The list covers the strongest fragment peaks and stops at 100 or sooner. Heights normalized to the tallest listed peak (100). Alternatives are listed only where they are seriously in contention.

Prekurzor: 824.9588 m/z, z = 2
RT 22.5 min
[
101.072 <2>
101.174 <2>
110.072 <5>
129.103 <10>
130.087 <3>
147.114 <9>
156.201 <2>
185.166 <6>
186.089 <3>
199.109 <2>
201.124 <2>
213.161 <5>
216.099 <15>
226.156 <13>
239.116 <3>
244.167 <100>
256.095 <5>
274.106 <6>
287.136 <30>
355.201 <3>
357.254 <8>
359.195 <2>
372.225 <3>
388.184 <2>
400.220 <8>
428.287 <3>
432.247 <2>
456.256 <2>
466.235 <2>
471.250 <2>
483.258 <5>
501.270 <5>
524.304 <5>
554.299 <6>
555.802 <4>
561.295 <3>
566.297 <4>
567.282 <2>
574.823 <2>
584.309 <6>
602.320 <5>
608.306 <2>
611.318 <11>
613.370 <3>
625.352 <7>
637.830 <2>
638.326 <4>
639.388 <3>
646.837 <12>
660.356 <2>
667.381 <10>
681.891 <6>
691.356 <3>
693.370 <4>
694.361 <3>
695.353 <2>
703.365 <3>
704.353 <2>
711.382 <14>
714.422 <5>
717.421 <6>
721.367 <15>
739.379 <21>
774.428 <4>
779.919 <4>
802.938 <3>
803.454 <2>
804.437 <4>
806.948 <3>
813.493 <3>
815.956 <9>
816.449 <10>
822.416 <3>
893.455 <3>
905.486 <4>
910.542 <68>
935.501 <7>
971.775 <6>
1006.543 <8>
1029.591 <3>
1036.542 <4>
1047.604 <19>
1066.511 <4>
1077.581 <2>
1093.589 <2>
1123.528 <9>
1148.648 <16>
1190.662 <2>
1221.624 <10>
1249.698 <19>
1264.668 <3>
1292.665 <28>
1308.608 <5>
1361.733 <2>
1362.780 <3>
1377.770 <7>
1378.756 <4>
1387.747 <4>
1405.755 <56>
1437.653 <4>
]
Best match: TNALTTHPVTGQALPK
Probability: 99%
Alternative assignments: none close
Modified residues: none
Molecular formula: C72H121N21O23
Mass error: +5.2 ppm
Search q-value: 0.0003
Source protein: Aldehyde ferredoxin oxidoreductase (C3Y92_00790, A0A4V0YQC8)
Specificity: one end was not made by the enzyme
Ion assignments: y1 at 147.11; y2 at 244.17; y3 at 357.25; y4 at 428.29; y6 at 613.37; y7 at 714.42; y8 at 813.49; y9 at 910.54; y10 at 1047.60; y10^2 at 524.30; y11 at 1148.65; y11^2 at 574.82; y12 at 1249.70; y12^2 at 625.35; y13 at 1362.78; y13^2 at 681.89; y15^2 at 774.43; b2 at 216.10; b3 at 287.14; b4 at 400.22; b5 at 501.27; b6 at 602.32; b7 at 739.38; b9 at 935.50; b10 at 1036.54; b12 at 1221.62; b12^2 at 611.32; b13 at 1292.67; b13^2 at 646.84; b14 at 1405.76; y1-H2O at 129.10; y1-NH3 at 130.09; y2-H2O at 226.16; y10-H2O at 1029.59; b5-H2O at 483.26; b6-H2O at 584.31; b7-H2O at 721.37; b13-H2O^2 at 637.83; b13-NH3^2 at 638.33; b14-H2O at 1387.75; a4 at 372.23; a7 at 711.38; a13 at 1264.67; prec-H2O^2 at 815.96; prec-NH3^2 at 816.45; int. NA at 186.09; int. VT at 201.12; int. TH at 239.12; int. PVTG at 355.20; int. PVTGQA at 554.30; Q immonium at 101.07; H immonium at 110.07

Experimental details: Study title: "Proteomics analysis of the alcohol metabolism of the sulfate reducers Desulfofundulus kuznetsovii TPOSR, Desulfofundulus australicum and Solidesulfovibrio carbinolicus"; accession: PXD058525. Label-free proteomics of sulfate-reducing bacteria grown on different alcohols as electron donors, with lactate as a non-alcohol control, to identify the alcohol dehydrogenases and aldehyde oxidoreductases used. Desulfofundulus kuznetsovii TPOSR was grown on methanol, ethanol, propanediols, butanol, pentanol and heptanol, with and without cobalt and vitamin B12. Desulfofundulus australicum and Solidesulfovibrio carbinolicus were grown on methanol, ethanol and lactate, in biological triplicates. Conditions of this sample: material: cells; genotype: wild type; treatment: electron donor: methanol; dose: 20 mM; medium: sulfate basal medium with cobalt and vitamin B12; time: mid-exponential phase. Proteins were subjected to digestion with trypsin. MS2 spectra: HCD, acquired on Orbitrap Exploris 480.